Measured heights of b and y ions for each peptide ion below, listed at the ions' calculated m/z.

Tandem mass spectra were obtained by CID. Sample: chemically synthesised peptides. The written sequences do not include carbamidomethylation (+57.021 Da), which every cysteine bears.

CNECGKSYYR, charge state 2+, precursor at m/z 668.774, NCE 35
275.081	150	b_2+
338.182	116	y_2+
375.139	3	b_6++
387.201	81	y_6++
404.123	253	b_3+
418.655	2	b_7++
467.216	103	y_7++
500.187	9	b_8++
501.246	220	y_3+
531.737	107	y_8++
564.154	92	b_4+
588.278	999	y_4+
621.176	129	b_5+
716.373	121	y_5+
749.271	102	b_6+
773.394	426	y_6+
836.303	68	b_7+
933.425	551	y_7+
999.366	55	b_8+
1062.467	264	y_8+
1162.429	79	b_9+
1176.510	10	y_9+

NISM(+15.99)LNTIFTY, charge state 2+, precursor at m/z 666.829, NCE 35
228.134	36	b_2+
283.129	217	y_2+
315.166	16	b_3+
430.197	453	y_3+
462.202	66	b_4+
543.281	139	y_4+
575.286	329	b_5+
644.329	999	y_5+
689.329	504	b_6+
758.372	251	y_6+
790.376	73	b_7+
871.456	51	y_7+
903.460	587	b_8+
1018.491	29	y_8+
1050.529	318	b_9+
1105.523	33	y_9+
1151.577	176	b_10+
1218.608	9	y_10+

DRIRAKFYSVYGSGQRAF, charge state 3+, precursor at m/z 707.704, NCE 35
237.123	42	y_2+
261.145	21	y_4++
271.164	72	b_4++
272.135	48	b_2+
306.682	20	b_5++
333.172	24	y_6++
370.730	81	b_6++
385.219	46	b_3+
393.224	51	y_3+
443.214	177	y_8++
444.264	128	b_7++
492.749	46	y_9++
521.283	103	y_4+
525.796	277	b_8++
536.265	134	y_10++
541.320	249	b_4+
569.312	158	b_9++
578.305	208	y_5+
612.358	135	b_5+
617.796	189	y_11++
618.846	464	b_10++
665.337	369	y_6+
691.330	549	y_12++
700.378	359	b_11++
722.358	786	y_7+
728.888	197	b_12++
740.453	47	b_6+
755.378	60	y_13++
772.404	96	b_13++
790.896	68	y_14++
800.915	36	b_14++
864.944	411	b_15++
885.421	999	y_8+
887.521	180	b_7+
925.489	397	y_16++
978.514	66	b_17++
984.490	214	y_9+
1003.540	43	y_17++
1050.584	25	b_8+
1071.522	246	y_10+
1137.616	4	b_9+
1234.585	96	y_11+
1236.685	19	b_10+
1381.654	15	y_12+
1399.748	2	b_11+
1580.786	7	y_14+